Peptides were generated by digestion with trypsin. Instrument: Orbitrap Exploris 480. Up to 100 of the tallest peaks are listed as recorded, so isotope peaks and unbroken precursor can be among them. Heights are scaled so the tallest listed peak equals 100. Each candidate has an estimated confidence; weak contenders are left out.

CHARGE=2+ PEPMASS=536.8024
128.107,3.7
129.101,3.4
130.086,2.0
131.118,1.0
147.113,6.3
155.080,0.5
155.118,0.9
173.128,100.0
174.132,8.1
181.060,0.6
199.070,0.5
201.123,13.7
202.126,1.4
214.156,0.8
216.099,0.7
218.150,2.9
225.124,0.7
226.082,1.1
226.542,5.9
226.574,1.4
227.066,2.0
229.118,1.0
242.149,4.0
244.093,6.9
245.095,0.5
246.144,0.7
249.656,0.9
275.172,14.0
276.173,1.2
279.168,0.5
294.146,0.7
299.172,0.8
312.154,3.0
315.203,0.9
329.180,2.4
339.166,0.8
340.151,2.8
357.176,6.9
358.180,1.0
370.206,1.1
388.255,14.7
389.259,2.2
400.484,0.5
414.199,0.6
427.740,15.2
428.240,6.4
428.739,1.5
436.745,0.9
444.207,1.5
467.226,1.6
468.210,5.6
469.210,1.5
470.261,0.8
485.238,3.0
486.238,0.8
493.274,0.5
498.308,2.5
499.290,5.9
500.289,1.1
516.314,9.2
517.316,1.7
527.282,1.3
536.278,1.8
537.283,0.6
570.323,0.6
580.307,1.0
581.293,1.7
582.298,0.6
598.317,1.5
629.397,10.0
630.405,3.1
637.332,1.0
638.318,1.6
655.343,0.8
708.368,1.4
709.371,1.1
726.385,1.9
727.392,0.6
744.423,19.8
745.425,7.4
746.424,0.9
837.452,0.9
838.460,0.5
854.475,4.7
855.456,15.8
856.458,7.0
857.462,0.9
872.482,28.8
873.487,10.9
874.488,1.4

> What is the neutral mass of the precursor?
The expression (m/z − 1.00728) × 2 evaluates to 1071.590 Da.

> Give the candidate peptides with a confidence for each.
SIQDIQLGAK [99%]

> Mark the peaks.
147.113 -> y1, 218.150 -> y2, 275.172 -> y3, 388.255 -> y4, 516.314 -> y5, 629.397 -> y6, 315.203 -> y6^2, 744.423 -> y7, 872.482 -> y8, 436.745 -> y8^2, 201.123 -> b2, 329.180 -> b3, 444.207 -> b4, 855.456 -> b8, 129.101 -> y1-H2O, 130.086 -> y1-NH3, 499.290 -> y5-NH3, 854.475 -> y8-H2O, 427.740 -> y8-H2O^2, 312.154 -> b3-NH3, 837.452 -> b8-H2O, 173.128 -> a2, 214.156 -> internal-IQ-CO, 216.099 -> internal-QD-CO, 229.118 -> internal-DI, 242.149 -> internal-IQ, 244.093 -> internal-QD, 299.172 -> internal-QLG, 357.176 -> internal-IQD, 370.206 -> internal-QLGA, 470.261 -> internal-IQDI, 485.238 -> internal-QDIQ, 174.132 -> a2 M+1, 202.126 -> b2 M+1, 245.095 -> internal-QD M+1, 276.173 -> y3 M+1, 358.180 -> internal-IQD M+1, 389.259 -> y4 M+1, 428.240 -> y8-H2O^2 M+1, 428.739 -> y8-H2O^2 M+2, 486.238 -> internal-QDIQ M+1, 500.289 -> y5-NH3 M+1, 517.316 -> y5 M+1, 630.405 -> y6 M+1, 745.425 -> y7 M+1, 746.424 -> y7 M+2, 838.460 -> b8-H2O M+1, 856.458 -> b8 M+1, 857.462 -> b8 M+2, 873.487 -> y8 M+1, 874.488 -> y8 M+2

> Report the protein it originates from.
Ornithine carbamoyltransferase (argF, A0ABX5QQI8), residues 79 to 88.

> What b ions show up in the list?
b2, b3, b4 and b8.

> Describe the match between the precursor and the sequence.
By calculation the m/z is 536.8035, which means an error of -2.0 ppm.